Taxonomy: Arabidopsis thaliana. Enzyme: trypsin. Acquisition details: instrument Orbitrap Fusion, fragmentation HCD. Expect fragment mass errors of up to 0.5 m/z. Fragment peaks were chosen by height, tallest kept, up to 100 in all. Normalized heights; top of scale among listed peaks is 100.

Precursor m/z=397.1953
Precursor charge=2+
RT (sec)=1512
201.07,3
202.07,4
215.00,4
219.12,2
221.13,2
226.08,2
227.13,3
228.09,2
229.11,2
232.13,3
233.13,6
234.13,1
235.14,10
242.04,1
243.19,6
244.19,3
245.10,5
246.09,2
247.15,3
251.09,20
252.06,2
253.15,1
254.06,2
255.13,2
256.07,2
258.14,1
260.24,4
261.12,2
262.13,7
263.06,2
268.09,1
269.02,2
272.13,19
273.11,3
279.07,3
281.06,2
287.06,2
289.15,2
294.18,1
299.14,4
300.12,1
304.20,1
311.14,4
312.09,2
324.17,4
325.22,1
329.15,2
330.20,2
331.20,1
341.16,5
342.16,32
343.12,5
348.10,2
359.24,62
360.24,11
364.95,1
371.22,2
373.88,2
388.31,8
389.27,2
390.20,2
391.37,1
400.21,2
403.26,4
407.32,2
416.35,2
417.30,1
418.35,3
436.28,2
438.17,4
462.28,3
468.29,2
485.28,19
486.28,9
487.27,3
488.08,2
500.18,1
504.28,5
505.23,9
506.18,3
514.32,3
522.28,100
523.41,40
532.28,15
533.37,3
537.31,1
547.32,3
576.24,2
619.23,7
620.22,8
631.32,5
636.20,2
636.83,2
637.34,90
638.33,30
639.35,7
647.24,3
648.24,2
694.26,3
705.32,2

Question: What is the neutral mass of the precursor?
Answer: It is 792.376 Da, since (m/z − 1.00728) × 2 gives that value.

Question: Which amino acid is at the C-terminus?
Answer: Arginine (R)

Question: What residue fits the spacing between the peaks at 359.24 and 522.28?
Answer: Subtraction gives 163.04, which matches the residue mass of tyrosine (Y) (163.06).

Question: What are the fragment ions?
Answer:
359.24,y3 +SPR
522.28,y4 +Y
619.23,b6
341.16,y3-H2O
342.16,y3-NH3
505.23,y4-NH3
272.13,b3 or y2
388.31,prec-H2O++
360.24,y3 13C
506.18,y4-NH3 13C
523.41,y4 13C

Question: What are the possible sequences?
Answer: SPSYSPR (highly likely, 85%)

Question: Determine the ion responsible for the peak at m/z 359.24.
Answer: m/z 359.24 is due to y3, that is, the last 3 residues (SPR), charge 1+.